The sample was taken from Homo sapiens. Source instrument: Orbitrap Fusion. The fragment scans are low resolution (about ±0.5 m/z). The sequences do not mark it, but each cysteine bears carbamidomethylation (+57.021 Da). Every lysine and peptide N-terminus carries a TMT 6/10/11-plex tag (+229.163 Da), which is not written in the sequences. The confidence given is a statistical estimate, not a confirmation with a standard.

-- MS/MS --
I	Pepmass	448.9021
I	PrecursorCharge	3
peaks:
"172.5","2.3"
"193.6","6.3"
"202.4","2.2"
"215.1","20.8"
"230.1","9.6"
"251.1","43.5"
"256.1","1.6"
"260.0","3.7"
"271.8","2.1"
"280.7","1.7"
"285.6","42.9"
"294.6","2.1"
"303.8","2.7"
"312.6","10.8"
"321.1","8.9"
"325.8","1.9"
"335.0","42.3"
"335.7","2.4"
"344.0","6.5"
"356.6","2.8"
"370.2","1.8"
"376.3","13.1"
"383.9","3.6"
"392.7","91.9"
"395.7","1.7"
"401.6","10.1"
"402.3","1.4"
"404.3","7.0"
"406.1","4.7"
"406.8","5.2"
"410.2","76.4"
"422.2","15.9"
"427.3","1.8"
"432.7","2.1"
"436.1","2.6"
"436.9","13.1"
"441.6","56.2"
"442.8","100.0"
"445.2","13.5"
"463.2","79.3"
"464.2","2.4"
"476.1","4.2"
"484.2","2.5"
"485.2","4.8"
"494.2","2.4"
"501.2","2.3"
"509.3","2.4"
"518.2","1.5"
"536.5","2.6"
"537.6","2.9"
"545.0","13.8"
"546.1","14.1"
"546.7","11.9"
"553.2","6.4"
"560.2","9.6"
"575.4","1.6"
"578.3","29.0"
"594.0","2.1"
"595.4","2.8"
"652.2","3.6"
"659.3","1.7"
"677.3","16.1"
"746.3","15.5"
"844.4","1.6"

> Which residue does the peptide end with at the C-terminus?
The residue is lysine (K).

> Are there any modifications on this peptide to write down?
Yes (phosphorylation on S3).

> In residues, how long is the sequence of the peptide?
A total of 7 residues.

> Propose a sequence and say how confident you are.
RDS[Phospho]VDSK (firm)

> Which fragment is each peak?
m/z 193.6: b1²⁺
m/z 251.1: b2²⁺
m/z 285.6: b3-H3PO4²⁺
m/z 335.0: b3²⁺ or b4-H3PO4²⁺
m/z 376.3: y1
m/z 392.7: b5-H3PO4²⁺
m/z 436.1: b6-H3PO4²⁺
m/z 441.6: b5²⁺
m/z 442.8: parent-H2O³⁺
m/z 445.2: y2-H2O
m/z 463.2: y2
m/z 464.2: y2 13C
m/z 484.2: b2-NH3
m/z 485.2: b6²⁺
m/z 501.2: b2
m/z 560.2: y3-H2O
m/z 578.3: y3
m/z 677.3: y4
m/z 746.3: y5-H3PO4
m/z 844.4: y5